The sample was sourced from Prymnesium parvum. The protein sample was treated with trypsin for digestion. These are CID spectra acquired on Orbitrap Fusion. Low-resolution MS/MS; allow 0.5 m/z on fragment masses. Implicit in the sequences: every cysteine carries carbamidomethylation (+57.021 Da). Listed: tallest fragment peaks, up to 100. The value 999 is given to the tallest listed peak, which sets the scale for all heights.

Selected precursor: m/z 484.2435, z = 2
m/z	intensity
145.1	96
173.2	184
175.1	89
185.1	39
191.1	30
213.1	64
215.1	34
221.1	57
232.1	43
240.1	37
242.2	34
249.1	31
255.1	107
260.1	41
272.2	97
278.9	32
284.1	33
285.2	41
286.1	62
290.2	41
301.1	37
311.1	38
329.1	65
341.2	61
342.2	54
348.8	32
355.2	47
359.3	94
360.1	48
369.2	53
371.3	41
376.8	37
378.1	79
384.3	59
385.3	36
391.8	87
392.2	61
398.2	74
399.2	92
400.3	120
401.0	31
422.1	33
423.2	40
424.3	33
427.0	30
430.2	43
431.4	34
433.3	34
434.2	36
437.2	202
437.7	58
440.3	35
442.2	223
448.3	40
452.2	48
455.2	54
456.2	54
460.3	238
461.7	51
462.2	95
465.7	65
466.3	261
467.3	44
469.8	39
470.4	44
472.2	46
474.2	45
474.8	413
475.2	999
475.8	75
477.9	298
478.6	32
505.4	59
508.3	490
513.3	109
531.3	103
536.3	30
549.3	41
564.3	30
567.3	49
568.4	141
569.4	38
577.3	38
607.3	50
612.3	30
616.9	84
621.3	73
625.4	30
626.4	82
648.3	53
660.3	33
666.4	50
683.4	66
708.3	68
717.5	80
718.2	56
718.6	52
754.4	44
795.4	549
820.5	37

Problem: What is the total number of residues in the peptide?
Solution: Its length is 9 residues.

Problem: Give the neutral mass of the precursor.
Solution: 966.472 Da, found by subtracting 1.00728 from the m/z and multiplying the difference by 2.

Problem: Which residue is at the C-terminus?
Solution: Arginine (R)

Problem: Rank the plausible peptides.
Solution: TASSIAFDR
How sure: 99%

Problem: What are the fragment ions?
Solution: {"145.1": "a(2)", "173.2": "b(2)", "175.1": "y(1)", "232.1": "a(3)", "242.2": "b(3)-H2O", "260.1": "b(3)", "272.2": "y(2)-H2O", "290.2": "y(2)", "329.1": "b(4)-H2O", "437.2": "y(3)", "442.2": "b(5)-H2O", "460.3": "b(5)", "475.2": "precursor-H2O²⁺", "508.3": "y(4)", "513.3": "b(6)-H2O", "531.3": "b(6)", "660.3": "b(7)-H2O", "795.4": "y(7)"}

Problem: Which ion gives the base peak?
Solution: m/z 475.2 corresponds to precursor-H2O²⁺, i.e. the whole peptide after loss of water.

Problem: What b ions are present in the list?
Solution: b2, b3, b5 and b6.

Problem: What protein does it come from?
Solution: Vacuolar protein sorting-associated protein 54 (AB1Y20_008408, A0AB34IUF3), residues 638 to 646.

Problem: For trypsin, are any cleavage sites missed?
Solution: Missed cleavages: none.